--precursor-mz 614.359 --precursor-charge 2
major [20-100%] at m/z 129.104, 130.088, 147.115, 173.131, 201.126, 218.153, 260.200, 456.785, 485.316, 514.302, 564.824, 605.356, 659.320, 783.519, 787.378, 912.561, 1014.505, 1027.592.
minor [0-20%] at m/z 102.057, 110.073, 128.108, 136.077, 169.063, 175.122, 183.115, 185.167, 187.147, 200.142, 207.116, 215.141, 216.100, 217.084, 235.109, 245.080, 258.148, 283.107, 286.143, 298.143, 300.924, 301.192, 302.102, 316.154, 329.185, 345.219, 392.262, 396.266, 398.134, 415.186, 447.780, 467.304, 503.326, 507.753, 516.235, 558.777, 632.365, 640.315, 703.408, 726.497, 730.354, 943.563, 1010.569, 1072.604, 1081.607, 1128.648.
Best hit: VTDEGLKGPIAK 99%
Mods: none; Calculated mass: 1226.6871 Da; Matched intensity: 62%; Cleavages seen: 8 of 11; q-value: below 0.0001; Stretches of unproven order: L6-K7, G8-I10
Annotated peaks:
  102.057 E immonium
  129.104 y1-H2O
  130.088 y1-NH3
  147.115 y1
  173.131 a2
  183.115 b2-H2O
  200.142 y2-H2O
  201.126 b2
  217.084 internal-TD
  218.153 y2
  245.080 internal-DE
  298.143 b3-H2O
  302.102 internal-DEG
  316.154 b3
  392.262 y8++
  396.266 internal-LKGP
  415.186 internal-DEGL
  447.780 y9-H2O++
  456.785 y9++
  485.316 y5
  514.302 y10++
  564.824 y11++
  605.356 prec-H2O++
  726.497 y7
  783.519 y8
  912.561 y9
  1010.569 b10
  1027.592 y10
  1081.607 b11
  1128.648 y11
Probable co-eluting peptide: LTGGLGAGSNPER/2 at m/z 614.83, with y1 175.122, b2 215.141, b4 329.185, y6 659.320, y7 730.354, y8 787.378, y11 1014.505

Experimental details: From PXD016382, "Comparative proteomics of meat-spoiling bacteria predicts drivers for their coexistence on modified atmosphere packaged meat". The proteins underwent trypsin digestion. Data were collected with HCD fragmentation on Q Exactive HF-X.